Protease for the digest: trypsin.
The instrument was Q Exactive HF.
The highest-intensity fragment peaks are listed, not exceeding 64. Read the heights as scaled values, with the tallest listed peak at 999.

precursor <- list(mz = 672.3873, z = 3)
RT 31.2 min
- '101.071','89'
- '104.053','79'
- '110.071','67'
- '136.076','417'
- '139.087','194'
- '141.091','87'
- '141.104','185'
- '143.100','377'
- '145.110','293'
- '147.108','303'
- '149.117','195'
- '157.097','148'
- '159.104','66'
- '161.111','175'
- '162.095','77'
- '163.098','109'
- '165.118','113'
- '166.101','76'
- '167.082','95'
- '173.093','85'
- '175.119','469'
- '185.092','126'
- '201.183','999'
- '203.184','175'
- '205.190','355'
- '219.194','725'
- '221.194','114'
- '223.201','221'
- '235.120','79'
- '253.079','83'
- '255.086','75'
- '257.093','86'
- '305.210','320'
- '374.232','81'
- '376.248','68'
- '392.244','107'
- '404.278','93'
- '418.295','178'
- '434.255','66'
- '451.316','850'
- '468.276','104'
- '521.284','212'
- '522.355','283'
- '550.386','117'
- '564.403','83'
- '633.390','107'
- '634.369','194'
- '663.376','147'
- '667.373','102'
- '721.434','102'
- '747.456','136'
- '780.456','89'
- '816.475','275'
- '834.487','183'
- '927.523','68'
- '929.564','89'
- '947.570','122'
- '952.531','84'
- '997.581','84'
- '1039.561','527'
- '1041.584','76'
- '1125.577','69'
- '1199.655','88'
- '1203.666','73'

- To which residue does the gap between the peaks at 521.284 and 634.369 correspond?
  The peaks are 113.085 apart, matching leucine or isoleucine (L/I) with residue mass 113.084.

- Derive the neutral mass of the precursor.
  The calculation (m/z − 1.00728) × 3 returns 2014.140 Da.

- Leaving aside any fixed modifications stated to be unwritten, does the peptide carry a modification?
  Yes, the peptide bears an iTRAQ 8-plex tag on the N-terminus and an iTRAQ 8-plex tag on K13.

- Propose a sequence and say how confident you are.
  (itraq8)-TDLLSLPSYAQAK(itraq8) (0.90)

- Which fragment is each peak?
  - y1, 451.316
- y2, 522.355
- b2, 521.284
- b3, 634.369
- b4, 747.456
- b5, 834.487
- b6, 947.570
- y3-NH3, 633.390
- b5-H2O, 816.475
- b6-H2O, 929.564
- immonium Q, 101.071
- immonium Y, 136.076
- cleaved tag, 305.210

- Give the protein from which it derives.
  Adenosine deaminase RNA specific (A0A3Q1FV09), residues 1245 to 1257.

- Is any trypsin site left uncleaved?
  The peptide contains none.